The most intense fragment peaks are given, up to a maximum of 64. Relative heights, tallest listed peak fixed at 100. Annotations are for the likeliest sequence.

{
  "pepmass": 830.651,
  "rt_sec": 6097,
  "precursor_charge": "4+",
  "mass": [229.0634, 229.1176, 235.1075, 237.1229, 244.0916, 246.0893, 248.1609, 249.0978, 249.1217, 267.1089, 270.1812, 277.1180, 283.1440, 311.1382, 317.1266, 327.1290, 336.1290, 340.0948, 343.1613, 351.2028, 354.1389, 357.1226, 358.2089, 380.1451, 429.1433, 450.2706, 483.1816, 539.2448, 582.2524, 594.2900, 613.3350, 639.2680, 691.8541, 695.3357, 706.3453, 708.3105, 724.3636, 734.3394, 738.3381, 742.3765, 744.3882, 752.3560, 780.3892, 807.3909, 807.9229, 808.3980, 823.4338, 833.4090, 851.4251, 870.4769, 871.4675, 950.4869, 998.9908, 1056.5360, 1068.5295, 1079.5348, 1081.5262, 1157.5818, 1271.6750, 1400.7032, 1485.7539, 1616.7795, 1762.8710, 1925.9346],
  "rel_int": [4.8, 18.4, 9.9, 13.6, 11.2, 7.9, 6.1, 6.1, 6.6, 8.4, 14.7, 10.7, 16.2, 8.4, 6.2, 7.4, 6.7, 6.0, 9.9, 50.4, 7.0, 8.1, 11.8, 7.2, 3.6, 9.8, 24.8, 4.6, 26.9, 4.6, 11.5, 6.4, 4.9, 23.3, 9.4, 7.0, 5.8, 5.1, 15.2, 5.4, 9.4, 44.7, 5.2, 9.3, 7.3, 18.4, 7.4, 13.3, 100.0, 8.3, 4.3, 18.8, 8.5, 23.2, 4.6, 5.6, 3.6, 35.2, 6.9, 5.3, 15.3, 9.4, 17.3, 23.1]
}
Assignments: 229.1176 [int(EV)] | 235.1075 [int(AY)] | 244.0916 [int(EN)] | 246.0893 [int(NM)] | 249.0978 [int(HE-H2O)] | 249.1217 [int(FE-CO)] | 267.1089 [int(HE)] | 270.1812 [int(VIG)] | 277.1180 [int(FE)] | 283.1440 [int(YF-CO)] | 311.1382 [int(YF)] | 317.1266 [int(NMA)] | 336.1290 [b3-H2O] | 343.1613 [int(VEN)] | 351.2028 [y3] | 354.1389 [b3] | 450.2706 [y4] | 483.1816 [b4] | 582.2524 [b5] | 613.3350 [y5] | 695.3357 [b6] | 724.3636 [y6-H2O] | 734.3394 [b7-H2O] | 742.3765 [y6] | 752.3560 [b7] | 823.4338 [a8] | 833.4090 [b8-H2O] | 851.4251 [b8] | 870.4769 [y7] | 950.4869 [b9] | 1056.5360 [y9] | 1079.5348 [b10] | 1157.5818 [y10] | 1485.7539 [y13]
Rank 1: TDHEVIGVVENMAYFESQLTGEKEYVFGK
ID confidence: 99%
Chemical formula: C149H223N35O49S
Explained intensity: 70%
Bond coverage: 16 of 28
From protein: Iron-sulfur cluster carrier protein (BG04_2446, A0A0B6AK71)
Species: Priestia megaterium
Order not fixed by the main ion series: T1-H3, N11-E16, S17-L19, G21-E22, F27-K29

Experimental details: Sample source (organism): Priestia megaterium NBRC 15308 = ATCC 14581. Conditions of this sample: strain: NBRC 15308 (ATCC 14581). The protease here was trypsin. For these measurements the instrument was Q Exactive.